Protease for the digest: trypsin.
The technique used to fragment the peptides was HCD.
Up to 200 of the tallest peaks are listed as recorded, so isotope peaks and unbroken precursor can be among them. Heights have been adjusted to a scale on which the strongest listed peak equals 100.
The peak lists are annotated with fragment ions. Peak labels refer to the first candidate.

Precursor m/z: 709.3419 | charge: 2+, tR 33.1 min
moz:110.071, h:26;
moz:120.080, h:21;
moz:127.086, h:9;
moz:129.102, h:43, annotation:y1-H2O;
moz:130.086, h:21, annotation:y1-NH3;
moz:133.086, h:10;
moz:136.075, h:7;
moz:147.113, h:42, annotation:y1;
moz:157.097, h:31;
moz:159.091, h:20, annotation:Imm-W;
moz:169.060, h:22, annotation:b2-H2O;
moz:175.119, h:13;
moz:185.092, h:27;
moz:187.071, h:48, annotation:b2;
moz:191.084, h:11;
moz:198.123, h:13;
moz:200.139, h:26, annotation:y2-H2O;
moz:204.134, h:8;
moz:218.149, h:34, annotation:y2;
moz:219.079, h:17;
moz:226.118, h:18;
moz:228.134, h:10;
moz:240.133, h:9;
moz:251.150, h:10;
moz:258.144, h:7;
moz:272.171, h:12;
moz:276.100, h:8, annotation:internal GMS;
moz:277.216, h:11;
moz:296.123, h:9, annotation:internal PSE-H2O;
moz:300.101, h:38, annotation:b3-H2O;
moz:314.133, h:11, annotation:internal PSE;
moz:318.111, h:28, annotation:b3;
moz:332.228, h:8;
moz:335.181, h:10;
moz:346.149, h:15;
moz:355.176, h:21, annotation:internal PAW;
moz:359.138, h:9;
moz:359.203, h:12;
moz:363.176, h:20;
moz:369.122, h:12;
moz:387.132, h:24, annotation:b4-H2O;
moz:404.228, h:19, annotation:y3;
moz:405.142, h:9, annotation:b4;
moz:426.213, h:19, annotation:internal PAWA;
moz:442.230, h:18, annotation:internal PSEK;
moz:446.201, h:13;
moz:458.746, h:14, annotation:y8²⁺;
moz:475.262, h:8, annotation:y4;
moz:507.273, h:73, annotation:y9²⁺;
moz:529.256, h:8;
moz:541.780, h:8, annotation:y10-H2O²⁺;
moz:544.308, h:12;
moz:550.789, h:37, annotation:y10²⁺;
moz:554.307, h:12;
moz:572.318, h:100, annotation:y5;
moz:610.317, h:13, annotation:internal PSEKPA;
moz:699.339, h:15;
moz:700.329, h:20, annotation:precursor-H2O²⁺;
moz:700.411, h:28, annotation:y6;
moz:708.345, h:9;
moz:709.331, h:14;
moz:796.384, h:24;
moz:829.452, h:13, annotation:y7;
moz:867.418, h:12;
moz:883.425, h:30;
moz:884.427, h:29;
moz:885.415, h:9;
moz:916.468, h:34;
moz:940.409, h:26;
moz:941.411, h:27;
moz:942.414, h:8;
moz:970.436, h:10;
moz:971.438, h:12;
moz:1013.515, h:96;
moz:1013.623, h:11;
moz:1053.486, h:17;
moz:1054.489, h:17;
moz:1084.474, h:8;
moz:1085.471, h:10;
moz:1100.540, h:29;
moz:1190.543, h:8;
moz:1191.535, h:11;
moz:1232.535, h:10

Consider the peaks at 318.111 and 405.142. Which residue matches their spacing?
A residue mass of 87.032, that of serine (S), matches the observed gap of 87.031.

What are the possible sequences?
EGMSPSEKPAWAK
Estimated confidence: 99%
Other contenders: nothing close
Probable co-eluting peptide: SPFNSPSPQDSPR, charge 2, m/z 708.33; its peaks: y1 175.12, b2 185.09, y2 272.17, y3 359.20, b4 446.20, y6 699.34, y8 883.43